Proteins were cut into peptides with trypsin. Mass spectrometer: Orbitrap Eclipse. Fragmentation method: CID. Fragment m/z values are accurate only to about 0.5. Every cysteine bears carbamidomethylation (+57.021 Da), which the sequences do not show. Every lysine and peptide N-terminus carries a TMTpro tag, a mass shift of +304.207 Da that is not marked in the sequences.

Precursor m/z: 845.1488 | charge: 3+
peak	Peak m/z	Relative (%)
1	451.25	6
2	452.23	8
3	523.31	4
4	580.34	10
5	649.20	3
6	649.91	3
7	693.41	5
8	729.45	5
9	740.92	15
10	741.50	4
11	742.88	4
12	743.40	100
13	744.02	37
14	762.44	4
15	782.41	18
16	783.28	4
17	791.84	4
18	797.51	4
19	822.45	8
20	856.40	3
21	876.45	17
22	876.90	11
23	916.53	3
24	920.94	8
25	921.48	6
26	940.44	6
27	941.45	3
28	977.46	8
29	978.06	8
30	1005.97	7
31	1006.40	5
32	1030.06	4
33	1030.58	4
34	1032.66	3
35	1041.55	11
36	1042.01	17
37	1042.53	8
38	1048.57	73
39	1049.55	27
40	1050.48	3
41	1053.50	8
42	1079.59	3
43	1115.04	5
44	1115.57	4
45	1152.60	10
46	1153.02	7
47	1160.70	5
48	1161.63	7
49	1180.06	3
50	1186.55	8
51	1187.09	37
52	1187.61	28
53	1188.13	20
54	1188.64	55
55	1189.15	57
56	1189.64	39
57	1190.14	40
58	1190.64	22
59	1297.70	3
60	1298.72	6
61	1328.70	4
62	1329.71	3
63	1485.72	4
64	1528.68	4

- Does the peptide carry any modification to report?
  None to report.

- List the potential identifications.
  * FAGSDSALKPEEIEK	confident, 99%

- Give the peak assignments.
  451.25 y1
693.41 y3
822.45 y4
1048.57 y6
740.92 y7++
797.51 y8++
876.45 y10++
1005.97 y13++
1041.55 y14++
452.23 b1
523.31 b2
782.41 b5
940.44 b7
1053.50 b8
1485.72 b9
743.40 b9++
856.40 b11++
920.94 b12++
1030.58 y6-H2O
580.34 y2 or b3
783.28 b5 iso1
941.45 b7 iso1
1049.55 y6 iso1

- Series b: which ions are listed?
  b1, b2, b5, b7, b8, b9, b11 and b12.